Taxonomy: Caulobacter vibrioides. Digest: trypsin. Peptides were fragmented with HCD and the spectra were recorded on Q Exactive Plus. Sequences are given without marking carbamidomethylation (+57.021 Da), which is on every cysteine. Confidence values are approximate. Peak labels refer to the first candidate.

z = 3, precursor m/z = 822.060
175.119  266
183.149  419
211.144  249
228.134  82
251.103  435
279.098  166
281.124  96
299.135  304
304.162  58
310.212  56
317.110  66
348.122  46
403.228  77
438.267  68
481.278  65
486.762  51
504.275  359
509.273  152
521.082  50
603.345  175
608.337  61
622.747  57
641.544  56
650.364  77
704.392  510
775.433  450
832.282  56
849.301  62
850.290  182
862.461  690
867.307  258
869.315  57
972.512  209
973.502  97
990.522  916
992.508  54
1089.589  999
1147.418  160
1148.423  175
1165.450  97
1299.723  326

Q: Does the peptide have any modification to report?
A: No, none.

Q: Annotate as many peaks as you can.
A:
175.119: y1+
304.162: y2+
403.228: y3+
504.275: y4+
603.345: y5+
704.392: y6+
775.433: y7+
862.461: y8+
990.522: y9+
1089.589: y10+
1299.723: y12+
650.364: y12++
279.098: b2+
867.307: b9+
1165.450: b12+
972.512: y9-H2O+
973.502: y9-NH3+
486.762: y9-H2O++
348.122: b3-H2O+
849.301: b9-H2O+
850.290: b9-NH3+
1147.418: b12-H2O+
1148.423: b12-NH3+
251.103: a2+
183.149: int. PI-CO
211.144: int. PI
228.134: int. VQ
281.124: int. PSN-H2O
299.135: int. PSN
310.212: int. PIV
317.110: int. SND
438.267: int. PIVQ
509.273: int. PSNPI
608.337: int. PSNPIV

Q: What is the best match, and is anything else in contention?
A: DYSNDGGGTPSNPIVQSATVTVER, probability 99%

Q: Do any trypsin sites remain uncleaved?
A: Zero.